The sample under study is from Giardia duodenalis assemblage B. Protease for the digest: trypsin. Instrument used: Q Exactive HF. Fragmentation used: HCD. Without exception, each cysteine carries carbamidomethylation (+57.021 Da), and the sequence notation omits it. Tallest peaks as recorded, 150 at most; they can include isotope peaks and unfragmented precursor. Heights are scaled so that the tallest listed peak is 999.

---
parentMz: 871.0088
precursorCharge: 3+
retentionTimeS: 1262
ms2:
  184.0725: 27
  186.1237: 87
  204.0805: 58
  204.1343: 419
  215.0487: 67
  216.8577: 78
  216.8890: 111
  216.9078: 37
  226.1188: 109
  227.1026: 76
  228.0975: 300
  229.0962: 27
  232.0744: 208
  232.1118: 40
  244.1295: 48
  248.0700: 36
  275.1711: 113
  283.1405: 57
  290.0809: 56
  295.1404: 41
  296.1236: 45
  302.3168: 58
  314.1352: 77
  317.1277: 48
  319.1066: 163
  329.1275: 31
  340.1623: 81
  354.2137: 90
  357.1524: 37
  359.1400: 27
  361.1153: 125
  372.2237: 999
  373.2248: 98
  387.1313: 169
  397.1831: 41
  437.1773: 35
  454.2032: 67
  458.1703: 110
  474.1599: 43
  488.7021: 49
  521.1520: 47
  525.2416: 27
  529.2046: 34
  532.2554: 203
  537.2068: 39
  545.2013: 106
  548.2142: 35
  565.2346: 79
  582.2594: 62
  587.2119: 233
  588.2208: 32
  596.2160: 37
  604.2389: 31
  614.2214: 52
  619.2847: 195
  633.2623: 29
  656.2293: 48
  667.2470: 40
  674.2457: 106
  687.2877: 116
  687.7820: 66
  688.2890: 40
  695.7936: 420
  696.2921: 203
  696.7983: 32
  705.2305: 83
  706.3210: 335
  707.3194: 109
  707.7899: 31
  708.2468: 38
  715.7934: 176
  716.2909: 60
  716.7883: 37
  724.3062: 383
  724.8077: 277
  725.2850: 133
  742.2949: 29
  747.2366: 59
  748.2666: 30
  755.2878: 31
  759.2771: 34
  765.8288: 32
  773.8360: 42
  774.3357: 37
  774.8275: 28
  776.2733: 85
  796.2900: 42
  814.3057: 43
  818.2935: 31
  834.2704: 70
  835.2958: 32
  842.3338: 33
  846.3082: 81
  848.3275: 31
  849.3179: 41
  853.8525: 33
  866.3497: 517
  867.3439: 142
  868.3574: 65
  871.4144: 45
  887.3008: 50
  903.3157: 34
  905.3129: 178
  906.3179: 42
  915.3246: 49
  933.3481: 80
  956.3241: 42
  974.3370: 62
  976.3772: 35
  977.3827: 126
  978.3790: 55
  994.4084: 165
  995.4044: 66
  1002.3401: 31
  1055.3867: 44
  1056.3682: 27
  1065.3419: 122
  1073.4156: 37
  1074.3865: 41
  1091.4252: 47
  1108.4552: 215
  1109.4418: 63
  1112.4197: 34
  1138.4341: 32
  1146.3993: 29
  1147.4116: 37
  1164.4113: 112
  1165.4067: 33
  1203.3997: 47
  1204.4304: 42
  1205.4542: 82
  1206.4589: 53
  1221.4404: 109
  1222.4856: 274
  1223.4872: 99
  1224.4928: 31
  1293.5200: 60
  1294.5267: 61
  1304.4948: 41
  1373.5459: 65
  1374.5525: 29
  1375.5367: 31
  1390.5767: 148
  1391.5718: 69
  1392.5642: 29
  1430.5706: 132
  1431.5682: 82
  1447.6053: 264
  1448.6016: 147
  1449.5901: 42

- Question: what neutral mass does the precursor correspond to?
  With 1.00728 as the proton mass, (m/z − 1.00728) × 3 = 2610.005 Da.

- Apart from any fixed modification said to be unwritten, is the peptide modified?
  None.

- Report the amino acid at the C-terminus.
  Lysine, K.

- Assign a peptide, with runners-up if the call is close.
  ACSPECAECVGPANNQCSSCPAGK
How sure: 99%
Not ruled out: none found

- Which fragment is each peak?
  186.1237 = y2-H2O | 204.0805 = a2 | 204.1343 = y2 | 226.1188 = internal GPA | 227.1026 = internal PE | 232.0744 = b2 | 248.0700 = internal CS | 275.1711 = y3 | 283.1405 = internal PAN | 290.0809 = internal EC | 296.1236 = internal SPE-H2O | 314.1352 = internal SPE | 317.1277 = internal CVG | 319.1066 = b3 | 329.1275 = internal CPA | 340.1623 = internal GPAN | 354.2137 = y4-H2O | 357.1524 = internal NNQ | 361.1153 = internal ECA | 372.2237 = y4 | 373.2248 = y4 isotope | 387.1313 = internal PEC | 397.1831 = internal PANN | 458.1703 = internal PECA | 488.7021 = y9-H2O^2+ | 525.2416 = internal PANNQ | 532.2554 = y5 | 545.2013 = b5 | 587.2119 = internal PECAE | 588.2208 = internal PECAE isotope | 619.2847 = y6 | 687.2877 = y13-NH3^2+ | 695.7936 = y13^2+ | 696.2921 = y13^2+ isotope | 696.7983 = y13^2+ 2nd isotope | 705.2305 = b6 | 706.3210 = y7 | 707.3194 = y7 isotope | 715.7934 = y14-NH3^2+ | 716.2909 = y14-NH3^2+ isotope | 716.7883 = y14-NH3^2+ 2nd isotope | 724.3062 = y14^2+ | 724.8077 = y14^2+ isotope | 773.8360 = y15^2+ | 774.3357 = y15^2+ isotope | 776.2733 = b7 | 849.3179 = y8-NH3 | 853.8525 = y16^2+ | 866.3497 = y8 | 887.3008 = b8-H2O | 905.3129 = b8 | 906.3179 = b8 isotope | 977.3827 = y9-NH3 | 978.3790 = y9-NH3 isotope | 994.4084 = y9 | 995.4044 = y9 isotope | 1065.3419 = b9 | 1091.4252 = y10-NH3 | 1108.4552 = y10 | 1138.4341 = y21-NH3^2+ | 1146.3993 = b10-H2O | 1147.4116 = b10-H2O isotope | 1164.4113 = b10 | 1165.4067 = b10 isotope | 1205.4542 = y11-NH3 | 1206.4589 = y11-NH3 isotope | 1221.4404 = b11 | 1222.4856 = y11 | 1223.4872 = y11 isotope | 1224.4928 = y11 2nd isotope | 1293.5200 = y12 | 1294.5267 = y12 isotope | 1373.5459 = y13-NH3 | 1374.5525 = y13-NH3 isotope | 1390.5767 = y13 | 1391.5718 = y13 isotope | 1392.5642 = y13 2nd isotope | 1430.5706 = y14-NH3 | 1431.5682 = y14-NH3 isotope | 1447.6053 = y14 | 1448.6016 = y14 isotope

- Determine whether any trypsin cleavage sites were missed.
  No, none.